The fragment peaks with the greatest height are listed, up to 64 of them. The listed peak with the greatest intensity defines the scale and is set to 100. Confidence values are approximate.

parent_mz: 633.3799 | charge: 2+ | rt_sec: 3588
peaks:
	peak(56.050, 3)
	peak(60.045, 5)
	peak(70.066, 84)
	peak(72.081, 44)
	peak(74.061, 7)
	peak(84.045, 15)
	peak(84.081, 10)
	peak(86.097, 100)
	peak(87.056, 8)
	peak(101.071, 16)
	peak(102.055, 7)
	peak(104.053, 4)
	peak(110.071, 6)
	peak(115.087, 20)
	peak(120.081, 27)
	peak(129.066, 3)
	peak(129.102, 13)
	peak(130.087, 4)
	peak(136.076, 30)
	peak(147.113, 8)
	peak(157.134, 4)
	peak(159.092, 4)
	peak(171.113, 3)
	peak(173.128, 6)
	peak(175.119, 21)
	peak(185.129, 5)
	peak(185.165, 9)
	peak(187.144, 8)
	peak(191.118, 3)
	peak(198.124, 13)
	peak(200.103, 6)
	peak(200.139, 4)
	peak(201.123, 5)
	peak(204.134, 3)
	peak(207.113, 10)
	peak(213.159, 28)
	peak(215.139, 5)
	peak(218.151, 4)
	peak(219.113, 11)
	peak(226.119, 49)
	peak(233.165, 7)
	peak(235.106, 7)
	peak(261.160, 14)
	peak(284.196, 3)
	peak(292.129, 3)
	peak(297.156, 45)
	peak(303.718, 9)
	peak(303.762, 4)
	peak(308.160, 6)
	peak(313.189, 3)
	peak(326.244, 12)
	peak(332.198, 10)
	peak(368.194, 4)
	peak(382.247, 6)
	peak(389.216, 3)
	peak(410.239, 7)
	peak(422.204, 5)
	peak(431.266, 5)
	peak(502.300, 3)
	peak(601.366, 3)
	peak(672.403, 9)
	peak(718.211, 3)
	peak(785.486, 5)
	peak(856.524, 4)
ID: PQAIALAVLVDR
Conf.: 0.99
Next best: nothing close
Elemental formula: C57H100N16O16
Calculated monoisotopic mass: 1264.7503 Da
Precursor error: -4.0 ppm
Explained intensity: 62%
Bonds covered: 9 of 11
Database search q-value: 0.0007
Order taken from the database: P1-Q2, V10-D11
Labelled peaks:
86.097,Imm-L/I
70.066,Imm-P
226.119,b2
297.156,b3
72.081,Imm-V
213.159,internal VL
175.119,y1
101.071,Imm-Q
84.045,Imm-Q-NH3
198.124,a2
672.403,y6
185.165,internal VL-CO
410.239,b4
382.247,a4
200.103,internal QA
185.129,internal AI
785.486,y7
856.524,y8
157.134,internal AI-CO
389.216,y3
502.300,y4
601.366,y5
313.189,internal QAI
171.113,internal AV
284.196,internal LAV

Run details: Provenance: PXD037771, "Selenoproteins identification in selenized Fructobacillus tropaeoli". The sample originates from Fructobacillus tropaeoli. Recorded for this sample: strain: CRL 2034; material: cell-free extract; medium: MRSf; time: 24 h growth; extract: size-exclusion chromatography selenium peak fraction, trypsin digest. The protease used was trypsin. These are HCD spectra acquired on Q Exactive HF.